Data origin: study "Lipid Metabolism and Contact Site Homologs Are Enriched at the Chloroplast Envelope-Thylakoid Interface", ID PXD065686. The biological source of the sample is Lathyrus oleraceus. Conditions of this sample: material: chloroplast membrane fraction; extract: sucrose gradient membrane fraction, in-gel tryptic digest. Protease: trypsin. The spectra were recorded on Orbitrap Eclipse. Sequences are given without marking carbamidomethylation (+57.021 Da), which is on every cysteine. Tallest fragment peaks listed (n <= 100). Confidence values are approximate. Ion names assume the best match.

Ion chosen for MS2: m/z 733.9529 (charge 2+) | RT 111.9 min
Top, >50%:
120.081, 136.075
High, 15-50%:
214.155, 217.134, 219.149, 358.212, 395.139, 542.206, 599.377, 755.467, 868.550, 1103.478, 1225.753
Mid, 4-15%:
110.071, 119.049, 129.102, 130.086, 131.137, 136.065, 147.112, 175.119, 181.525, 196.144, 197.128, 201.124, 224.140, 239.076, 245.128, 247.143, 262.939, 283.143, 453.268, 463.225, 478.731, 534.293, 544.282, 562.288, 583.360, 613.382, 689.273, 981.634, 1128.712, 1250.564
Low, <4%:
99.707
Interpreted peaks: immonium F = 120.081; y1-H2O = 129.102; y1-NH3 = 130.086; y1 = 147.112; a2 = 214.155; b2-H2O = 224.140; int LPF = 358.212; int PILE = 453.268; y5 = 599.377; y11^2 = 613.382; y7 = 755.467; y8 = 868.550; y9 = 981.634; y10 = 1128.712; y11 = 1225.753
Ranked matches:
1. QLPFLLGVPILEK | 99%
Mods: none
Molecular formula: C72H119N15O17
Share of listed intensity explained: 42%
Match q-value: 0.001
Source protein: DUF676 domain-containing protein (KIW84_071827, A0A9D4VKI8)
Protein's organism: Pisum sativum
Neutral mass: 1465.891 Da